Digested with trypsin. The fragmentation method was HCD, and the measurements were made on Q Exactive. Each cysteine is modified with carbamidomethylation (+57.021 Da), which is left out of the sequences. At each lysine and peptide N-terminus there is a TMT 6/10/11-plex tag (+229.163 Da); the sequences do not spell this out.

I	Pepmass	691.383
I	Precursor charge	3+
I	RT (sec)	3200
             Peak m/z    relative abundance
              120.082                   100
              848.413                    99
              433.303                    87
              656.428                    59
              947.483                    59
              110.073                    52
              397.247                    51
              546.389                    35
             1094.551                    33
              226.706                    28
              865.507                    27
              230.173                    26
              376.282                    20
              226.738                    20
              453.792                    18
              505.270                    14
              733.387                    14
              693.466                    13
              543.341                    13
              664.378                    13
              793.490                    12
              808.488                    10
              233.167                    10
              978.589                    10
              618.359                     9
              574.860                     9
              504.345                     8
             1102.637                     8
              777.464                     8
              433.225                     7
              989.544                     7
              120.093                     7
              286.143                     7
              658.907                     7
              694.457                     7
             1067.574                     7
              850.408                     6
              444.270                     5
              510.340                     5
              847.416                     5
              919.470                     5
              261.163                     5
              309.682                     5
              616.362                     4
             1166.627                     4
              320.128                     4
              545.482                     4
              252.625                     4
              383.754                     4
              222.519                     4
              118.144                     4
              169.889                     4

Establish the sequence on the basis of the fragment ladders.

Precursor (3+) at m/z 691.383: neutral mass 2071.127 Da.

y series, C-terminal end first, starting from the mass of water plus a proton (19.018):
y1 376.282: +357.264 = K(+229.16)
y2 433.303: +57.021 = G
y3 546.389: +113.086 = L/I
y4 693.466: +147.077 = F
y5 808.488: +115.022 = D
y6 865.507: +57.019 = G
y7 978.589: +113.082 = L/I
Subtracting the last y ion from MH+: 1093.55 = an unread stretch

Reading the b ions from the N-terminus, with a proton (1.007) as the start:
b ion 505.270: +504.263 = a gap (could be M(+15.99) + Q, after taking off the terminal +229.16, in either order)
b ion 618.359: +113.089 = L/I
b ion 733.387: +115.028 = D
b ion 848.413: +115.026 = D
b ion 947.483: +99.070 = V
b ion 1094.551: +147.068 = F

Reading, N- to C-terminus: <504.263>LDDVFLGDFLGK (unresolved stretches are given as masses). Read L as L or I.

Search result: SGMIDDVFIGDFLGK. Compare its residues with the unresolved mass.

Gap 504.263 -> (tmt)-SGM (504.257)
Peptide mass: 2071.107 Da (calculated).

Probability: 99%
Matched peaks: 120.082 is imm. F | 848.413 is b6 | 433.303 is y2 | 947.483 is b7 | 546.389 is y3 | 1094.551 is b8 | 865.507 is y6 | 230.173 is intact tag | 376.282 is y1 | 505.270 is b3 | 733.387 is b5 | 693.466 is y4 | 808.488 is y5 | 233.167 is FI-CO internal | 978.589 is y7 | 618.359 is b4 | 286.143 is IGD internal | 261.163 is FI internal | 320.128 is GDF internal
Likely interfering peptide: VDVIHILEM(ox)LCQK [z=3] - 444.270 is b2 | 504.345 is y2 | 543.341 is b3 | 656.428 is b4 | 664.378 is y3 | 777.464 is y4 | 793.490 is b5 | 1166.627 is y7